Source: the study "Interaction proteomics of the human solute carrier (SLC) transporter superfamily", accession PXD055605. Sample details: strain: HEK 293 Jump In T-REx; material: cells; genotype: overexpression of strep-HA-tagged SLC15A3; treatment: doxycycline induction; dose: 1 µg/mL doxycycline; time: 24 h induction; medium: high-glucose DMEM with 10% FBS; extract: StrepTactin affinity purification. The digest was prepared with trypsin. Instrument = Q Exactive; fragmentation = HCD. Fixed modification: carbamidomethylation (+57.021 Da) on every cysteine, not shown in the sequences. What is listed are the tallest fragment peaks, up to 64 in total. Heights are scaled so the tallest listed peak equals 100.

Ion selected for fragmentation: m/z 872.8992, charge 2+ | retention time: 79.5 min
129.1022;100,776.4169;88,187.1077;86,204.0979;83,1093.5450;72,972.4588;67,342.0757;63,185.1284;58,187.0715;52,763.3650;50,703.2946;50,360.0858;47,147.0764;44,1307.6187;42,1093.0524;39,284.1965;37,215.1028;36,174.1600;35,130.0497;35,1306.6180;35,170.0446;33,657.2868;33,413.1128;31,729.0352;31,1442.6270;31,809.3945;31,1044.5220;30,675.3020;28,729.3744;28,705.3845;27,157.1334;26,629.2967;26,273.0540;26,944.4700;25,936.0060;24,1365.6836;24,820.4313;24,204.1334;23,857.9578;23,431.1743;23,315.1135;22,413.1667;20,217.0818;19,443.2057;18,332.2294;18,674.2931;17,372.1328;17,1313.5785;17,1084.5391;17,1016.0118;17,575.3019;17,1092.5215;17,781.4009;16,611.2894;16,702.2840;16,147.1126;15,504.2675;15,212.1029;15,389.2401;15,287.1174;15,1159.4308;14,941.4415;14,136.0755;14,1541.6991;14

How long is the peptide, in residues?
15 residues.

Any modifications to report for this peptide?
No, nothing to report.

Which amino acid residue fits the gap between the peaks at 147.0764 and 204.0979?
Gap 57.0215: glycine (G), residue mass 57.0215.

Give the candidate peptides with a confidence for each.
ALVLDCHYPEDEVGQ
Posterior probability: 99%

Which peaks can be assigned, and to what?
130.0497 is y1-NH3 | 136.0755 is imm. Y | 147.0764 is y1 | 157.1334 is a2 | 185.1284 is b2 | 187.0715 is y2-NH3 | 204.0979 is y2 | 284.1965 is b3 | 781.4009 is a7 | 809.3945 is b7 | 944.4700 is a8 | 972.4588 is b8 | 1313.5785 is b11 | 1442.6270 is b12 | 1541.6991 is b13

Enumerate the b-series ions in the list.
b2, b3, b7, b8, b11, b12 and b13.

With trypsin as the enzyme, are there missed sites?
Missed sites: 0.

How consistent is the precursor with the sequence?
Theoretical m/z 872.8960; mass error +3.7 ppm.